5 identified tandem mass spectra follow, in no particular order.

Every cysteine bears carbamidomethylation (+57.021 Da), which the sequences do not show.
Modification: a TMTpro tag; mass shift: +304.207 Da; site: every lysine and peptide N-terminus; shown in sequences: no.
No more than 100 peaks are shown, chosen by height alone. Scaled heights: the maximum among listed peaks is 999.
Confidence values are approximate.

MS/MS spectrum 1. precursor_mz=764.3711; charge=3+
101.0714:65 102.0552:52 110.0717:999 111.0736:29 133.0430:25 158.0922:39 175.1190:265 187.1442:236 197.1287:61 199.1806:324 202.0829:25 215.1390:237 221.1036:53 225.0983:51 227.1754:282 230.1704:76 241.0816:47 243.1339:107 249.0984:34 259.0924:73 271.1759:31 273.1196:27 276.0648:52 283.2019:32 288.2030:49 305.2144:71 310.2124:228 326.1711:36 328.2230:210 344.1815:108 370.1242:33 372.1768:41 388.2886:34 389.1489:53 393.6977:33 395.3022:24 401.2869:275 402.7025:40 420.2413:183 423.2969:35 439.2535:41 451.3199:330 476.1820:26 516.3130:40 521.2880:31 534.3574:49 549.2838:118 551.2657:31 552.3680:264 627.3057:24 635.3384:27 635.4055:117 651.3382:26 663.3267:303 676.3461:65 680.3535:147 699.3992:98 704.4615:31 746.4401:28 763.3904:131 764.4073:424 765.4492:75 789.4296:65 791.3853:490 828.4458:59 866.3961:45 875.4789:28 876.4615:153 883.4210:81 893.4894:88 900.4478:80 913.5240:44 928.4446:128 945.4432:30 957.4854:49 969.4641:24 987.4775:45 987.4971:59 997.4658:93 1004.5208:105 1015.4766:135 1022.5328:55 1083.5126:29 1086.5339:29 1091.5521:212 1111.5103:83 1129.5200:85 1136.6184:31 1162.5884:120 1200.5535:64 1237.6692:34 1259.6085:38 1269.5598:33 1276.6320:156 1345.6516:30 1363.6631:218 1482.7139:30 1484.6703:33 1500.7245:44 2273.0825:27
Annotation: 101.0714 imm Q | 102.0552 imm E | 110.0717 imm H | 111.0736 imm H iso1 | 133.0430 imm C(cam) | 158.0922 y1-NH3 | 175.1190 y1 | 199.1806 II-CO internal | 202.0829 SN internal | 225.0983 HS internal | 227.1754 II internal | 271.1759 y2-NH3 | 273.1196 SNA internal | 276.0648 CD internal | 288.2030 y2 | 305.2144 intact tag | 389.1489 LCD internal | 401.2869 y3 | 420.2413 b1 | 476.1820 SLCD internal | 516.3130 y4 | 521.2880 a2 | 549.2838 b2 | 635.3384 a3 | 663.3267 b3 | 676.3461 y5 | 763.3904 a4 | 789.4296 y6 | 791.3853 b4 | 876.4615 y7 | 900.4478 a5 | 928.4446 b5 | 987.4775 a6 | 987.4971 y8-NH3 | 997.4658 b6-H2O | 1004.5208 y8 | 1015.4766 b6 | 1091.5521 y9 | 1111.5103 b7-H2O | 1129.5200 b7 | 1162.5884 y10 | 1200.5535 b8 | 1259.6085 y11-NH3 | 1276.6320 y11 | 1345.6516 y12-H2O | 1363.6631 y12 | 1482.7139 y13-H2O | 1484.6703 b11-H2O | 1500.7245 y13
Candidate: DENQHSNASQSLCDIIR (confidence 0.99)

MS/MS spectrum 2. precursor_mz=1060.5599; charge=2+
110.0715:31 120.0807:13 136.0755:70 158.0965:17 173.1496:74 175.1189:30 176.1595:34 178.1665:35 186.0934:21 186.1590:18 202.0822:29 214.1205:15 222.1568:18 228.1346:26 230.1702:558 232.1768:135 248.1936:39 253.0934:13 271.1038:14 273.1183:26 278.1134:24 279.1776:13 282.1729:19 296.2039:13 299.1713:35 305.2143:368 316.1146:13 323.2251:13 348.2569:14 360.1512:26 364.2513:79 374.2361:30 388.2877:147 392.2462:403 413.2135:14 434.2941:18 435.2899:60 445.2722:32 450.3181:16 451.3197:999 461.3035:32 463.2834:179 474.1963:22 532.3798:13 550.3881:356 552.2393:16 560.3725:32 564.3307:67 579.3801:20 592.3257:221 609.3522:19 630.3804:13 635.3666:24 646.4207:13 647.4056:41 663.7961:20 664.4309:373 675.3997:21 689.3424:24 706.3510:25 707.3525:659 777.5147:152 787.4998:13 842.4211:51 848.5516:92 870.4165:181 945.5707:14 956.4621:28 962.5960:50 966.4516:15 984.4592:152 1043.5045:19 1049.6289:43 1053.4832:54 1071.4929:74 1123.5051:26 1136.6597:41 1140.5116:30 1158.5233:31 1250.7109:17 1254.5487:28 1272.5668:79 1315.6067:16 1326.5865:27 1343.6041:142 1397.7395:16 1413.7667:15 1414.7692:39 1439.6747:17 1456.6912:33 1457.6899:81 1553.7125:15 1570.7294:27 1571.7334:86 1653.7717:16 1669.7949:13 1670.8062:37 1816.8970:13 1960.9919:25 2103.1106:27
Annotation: 136.0755 imm Y | 202.0822 NS internal | 214.1205 NV internal | 228.1346 LN internal | 273.1183 SNA internal | 278.1134 YN internal | 299.1713 NAL internal | 305.2143 intact tag | 316.1146 AED internal | 360.1512 SSNA internal | 364.2513 a1 | 392.2462 b1 | 413.2135 NALN internal | 434.2941 y1-NH3 | 435.2899 a2 | 445.2722 b2-H2O | 451.3197 y1 | 463.2834 b2 | 532.3798 y2-H2O | 550.3881 y2 | 564.3307 a3 | 592.3257 b3 | 646.4207 y3-H2O | 647.4056 y3-NH3 | 664.4309 y3 | 689.3424 b4-H2O | 707.3525 b4 | 777.5147 y4 | 842.4211 a5 | 848.5516 y5 | 870.4165 b5 | 945.5707 y6-NH3 | 956.4621 a6 | 962.5960 y6 | 966.4516 b6-H2O | 984.4592 b6 | 1049.6289 y7 | 1053.4832 b7-H2O | 1071.4929 b7 | 1136.6597 y8 | 1140.5116 b8-H2O | 1158.5233 b8 | 1250.7109 y9 | 1254.5487 b9-H2O | 1272.5668 b9 | 1315.6067 a10 | 1326.5865 b10-NH3 | 1343.6041 b10 | 1413.7667 y10 | 1456.6912 b11 | 1553.7125 b12-NH3 | 1570.7294 b12 | 1669.7949 b13
Candidate: SAEDYNSSNALNVK (confidence 0.99)

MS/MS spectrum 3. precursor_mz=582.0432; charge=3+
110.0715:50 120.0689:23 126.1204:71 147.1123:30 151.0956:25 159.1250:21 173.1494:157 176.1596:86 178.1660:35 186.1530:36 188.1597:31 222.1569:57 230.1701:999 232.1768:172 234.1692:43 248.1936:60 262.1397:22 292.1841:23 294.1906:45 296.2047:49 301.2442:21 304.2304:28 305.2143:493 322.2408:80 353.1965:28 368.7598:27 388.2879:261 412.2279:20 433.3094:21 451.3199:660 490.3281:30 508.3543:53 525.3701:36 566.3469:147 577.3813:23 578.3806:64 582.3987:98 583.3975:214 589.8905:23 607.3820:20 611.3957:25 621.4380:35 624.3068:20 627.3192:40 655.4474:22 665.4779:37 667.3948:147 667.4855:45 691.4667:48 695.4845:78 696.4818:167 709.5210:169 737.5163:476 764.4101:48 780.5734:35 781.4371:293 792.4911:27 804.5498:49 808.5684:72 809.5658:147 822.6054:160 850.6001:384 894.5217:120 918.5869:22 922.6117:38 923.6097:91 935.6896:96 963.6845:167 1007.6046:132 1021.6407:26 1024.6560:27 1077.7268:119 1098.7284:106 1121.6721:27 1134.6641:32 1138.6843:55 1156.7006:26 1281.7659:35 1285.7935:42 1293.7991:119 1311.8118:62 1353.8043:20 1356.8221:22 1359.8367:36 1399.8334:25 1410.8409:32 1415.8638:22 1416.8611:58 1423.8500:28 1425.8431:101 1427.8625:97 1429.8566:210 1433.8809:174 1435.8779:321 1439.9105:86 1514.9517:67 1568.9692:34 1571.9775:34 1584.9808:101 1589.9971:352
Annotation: 126.1204 reporter ion | 305.2143 intact tag | 433.3094 y1-H2O | 451.3199 y1 | 566.3469 y2 | 589.8905 b5 2+ | 667.3948 y3 | 709.5210 a1 | 737.5163 b1 | 764.4101 y4-NH3 | 781.4371 y4 | 822.6054 a2 | 850.6001 b2 | 894.5217 y5 | 935.6896 a3 | 963.6845 b3 | 1007.6046 y6 | 1077.7268 b4 | 1293.7991 b6
Candidate: KLINTDK (confidence 0.99)

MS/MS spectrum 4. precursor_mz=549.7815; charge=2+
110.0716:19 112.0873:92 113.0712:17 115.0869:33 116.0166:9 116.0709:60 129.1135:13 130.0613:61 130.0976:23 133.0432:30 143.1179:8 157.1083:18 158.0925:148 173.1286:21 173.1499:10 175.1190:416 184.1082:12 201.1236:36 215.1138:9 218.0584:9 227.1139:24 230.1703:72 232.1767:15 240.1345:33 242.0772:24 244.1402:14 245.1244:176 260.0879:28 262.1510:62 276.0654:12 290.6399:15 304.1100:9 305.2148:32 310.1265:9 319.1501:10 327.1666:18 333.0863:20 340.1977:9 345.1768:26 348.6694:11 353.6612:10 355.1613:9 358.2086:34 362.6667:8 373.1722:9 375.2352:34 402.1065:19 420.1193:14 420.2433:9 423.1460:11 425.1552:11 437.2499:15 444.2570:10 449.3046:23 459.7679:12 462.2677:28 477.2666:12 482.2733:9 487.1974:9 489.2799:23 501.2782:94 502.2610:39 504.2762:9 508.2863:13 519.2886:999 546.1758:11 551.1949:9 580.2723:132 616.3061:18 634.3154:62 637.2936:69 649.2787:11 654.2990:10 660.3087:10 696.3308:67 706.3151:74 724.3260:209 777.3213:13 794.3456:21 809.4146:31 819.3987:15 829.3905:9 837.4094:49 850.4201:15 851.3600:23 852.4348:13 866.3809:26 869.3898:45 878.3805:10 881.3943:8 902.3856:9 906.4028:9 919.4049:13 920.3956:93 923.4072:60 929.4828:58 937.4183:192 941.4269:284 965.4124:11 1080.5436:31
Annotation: 112.0873 imm R-NH3 | 129.1135 imm R | 133.0432 imm C(cam) | 157.1083 y1-H2O | 158.0925 y1-NH3 | 173.1286 SL-CO internal | 175.1190 y1 | 201.1236 SL internal | 242.0772 DGS-H2O internal | 244.1402 y2-H2O | 245.1244 y2-NH3 | 260.0879 DGS internal | 262.1510 y2 | 305.2148 intact tag | 345.1768 GSLS internal | 358.2086 y3-NH3 | 373.1722 DGSL internal | 375.2352 y3 | 437.2499 a1 | 444.2570 y4-H2O | 462.2677 y4 | 501.2782 y5-H2O | 502.2610 y5-NH3 | 519.2886 y5 | 580.2723 b2 | 616.3061 y6-H2O | 634.3154 y6 | 637.2936 b3 | 696.3308 a4 | 706.3151 b4-H2O | 724.3260 b4 | 809.4146 a5 | 819.3987 b5-H2O | 837.4094 b5
Candidate: CDGSLSR (confidence 0.99)

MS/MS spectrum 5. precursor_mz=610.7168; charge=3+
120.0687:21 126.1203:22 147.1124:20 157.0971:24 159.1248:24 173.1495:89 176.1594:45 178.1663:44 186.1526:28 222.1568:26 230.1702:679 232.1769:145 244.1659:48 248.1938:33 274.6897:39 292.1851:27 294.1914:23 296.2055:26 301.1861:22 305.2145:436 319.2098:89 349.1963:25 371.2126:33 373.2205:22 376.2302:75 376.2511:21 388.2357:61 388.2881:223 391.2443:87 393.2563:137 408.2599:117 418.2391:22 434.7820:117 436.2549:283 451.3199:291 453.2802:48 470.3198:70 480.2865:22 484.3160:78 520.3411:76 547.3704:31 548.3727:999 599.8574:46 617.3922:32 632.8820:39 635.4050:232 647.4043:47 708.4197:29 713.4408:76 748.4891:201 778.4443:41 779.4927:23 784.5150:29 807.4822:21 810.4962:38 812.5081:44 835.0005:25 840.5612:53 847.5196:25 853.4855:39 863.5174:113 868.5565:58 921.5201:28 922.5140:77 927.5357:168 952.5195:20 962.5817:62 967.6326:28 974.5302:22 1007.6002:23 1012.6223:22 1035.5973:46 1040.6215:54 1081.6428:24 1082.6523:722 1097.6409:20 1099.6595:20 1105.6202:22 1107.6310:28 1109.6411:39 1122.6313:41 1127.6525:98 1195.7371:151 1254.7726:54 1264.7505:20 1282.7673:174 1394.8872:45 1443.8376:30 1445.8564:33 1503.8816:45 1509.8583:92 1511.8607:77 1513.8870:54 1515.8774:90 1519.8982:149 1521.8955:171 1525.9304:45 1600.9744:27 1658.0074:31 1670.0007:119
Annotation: 126.1203 reporter ion | 274.6897 y2 2+ | 305.2145 intact tag | 408.2599 a1 | 434.7820 b2 2+ | 436.2549 b1 | 451.3199 y1 | 484.3160 b3 2+ | 548.3727 y2 | 617.3922 y3-H2O | 632.8820 b6-H2O 2+ | 635.4050 y3 | 647.4043 KVD internal | 748.4891 y4 | 840.5612 a2 | 863.5174 y5 | 868.5565 b2 | 962.5817 y6 | 967.6326 b3 | 1082.6523 b4 | 1195.7371 b5 | 1254.7726 a6 | 1264.7505 b6-H2O | 1282.7673 b6 | 1394.8872 y7
Candidate: MKVDLSPK (confidence 0.99)

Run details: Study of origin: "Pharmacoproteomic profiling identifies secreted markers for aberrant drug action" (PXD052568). This sample is of Homo sapiens origin. The study profiled the effects of 46 drugs and 8 tool compounds with different levels of liver-injury concern on the secretome of HepaRG hepatocyte-like cells, using TMT-based proteomics. Intracellular thermal proteome profiling was used to link dysregulated mechanisms to extracellular markers. Proteins were proteolysed with trypsin.